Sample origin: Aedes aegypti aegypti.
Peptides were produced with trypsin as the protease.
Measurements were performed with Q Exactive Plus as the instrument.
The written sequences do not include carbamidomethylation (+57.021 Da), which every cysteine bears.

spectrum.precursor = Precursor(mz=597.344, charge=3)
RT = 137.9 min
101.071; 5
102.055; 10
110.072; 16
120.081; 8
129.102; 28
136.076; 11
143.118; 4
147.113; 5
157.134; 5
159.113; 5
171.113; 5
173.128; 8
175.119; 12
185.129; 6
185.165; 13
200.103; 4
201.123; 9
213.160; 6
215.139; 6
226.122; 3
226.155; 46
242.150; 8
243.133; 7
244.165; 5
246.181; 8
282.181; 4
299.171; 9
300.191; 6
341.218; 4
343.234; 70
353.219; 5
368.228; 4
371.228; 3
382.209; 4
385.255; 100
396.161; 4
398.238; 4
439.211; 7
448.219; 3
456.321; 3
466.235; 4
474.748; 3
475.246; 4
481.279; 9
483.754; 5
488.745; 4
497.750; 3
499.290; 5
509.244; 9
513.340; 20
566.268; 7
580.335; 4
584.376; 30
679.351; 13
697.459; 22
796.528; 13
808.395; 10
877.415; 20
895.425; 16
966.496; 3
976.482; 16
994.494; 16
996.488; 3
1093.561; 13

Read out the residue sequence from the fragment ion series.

Neutral mass 1789.010 Da (precursor m/z 597.344, 3+).

Stepping through the y ions from the C-terminus, beginning from water plus a proton (19.018):
y2 246.181: +227.163 = possibly K + V (order not shown)
y3 343.234: +97.053 = P
y4 456.321: +113.087 = L/I
y5 513.340: +57.019 = G
y6 584.376: +71.036 = A
y7 697.459: +113.083 = L/I
y8 796.528: +99.069 = V
Gap between the last y ion and the whole peptide (MH+): 993.49 = unidentified residues

b series read N-terminus first; origin at a proton (1.007):
b ion 396.161: +395.154 = unidentified residues
b ion 509.244: +113.083 = L/I
b ion 566.268: +57.024 = G
b ion 679.351: +113.083 = L/I
b ion 808.395: +129.044 = E
b ion 895.425: +87.030 = S
b ion 994.494: +99.069 = V
b ion 1093.561: +99.067 = V

Combined: [395.154 Da]LGLESVVLAGLP[227.163 Da]. These steps give only the mass of each gap. L stands for leucine or isoleucine, which have the same mass.

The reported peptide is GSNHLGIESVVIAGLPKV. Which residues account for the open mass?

- GSNH: calculated 395.155, observed 395.154
- KV: calculated 227.163, observed 227.163
Total: 1789.010 Da calculated, 1789.010 Da from the precursor.

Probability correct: 99%
Marked peaks: 246.181 [y2], 343.234 [y3], 456.321 [y4], 513.340 [y5], 584.376 [y6], 697.459 [y7], 796.528 [y8], 396.161 [b4], 509.244 [b5], 566.268 [b6], 679.351 [b7], 808.395 [b8], 895.425 [b9], 448.219 [b9 2+], 994.494 [b10], 497.750 [b10 2+], 1093.561 [b11], 877.415 [b9-H2O], 439.211 [b9-H2O 2+], 976.482 [b10-H2O], 488.745 [b10-H2O 2+], 966.496 [a10], 143.118 [int(LG-CO)], 157.134 [int(IA-CO)], 171.113 [int(LG)], 185.129 [int(IA)], 185.165 [int(VI-CO)], 213.160 [int(VI)], 215.139 [int(IE-CO)], 226.155 [int(PK)], 242.150 [int(IAG)], 243.133 [int(IE)], 341.218 [int(VIAG)], 102.055 [imm(E)], 110.072 [imm(H)]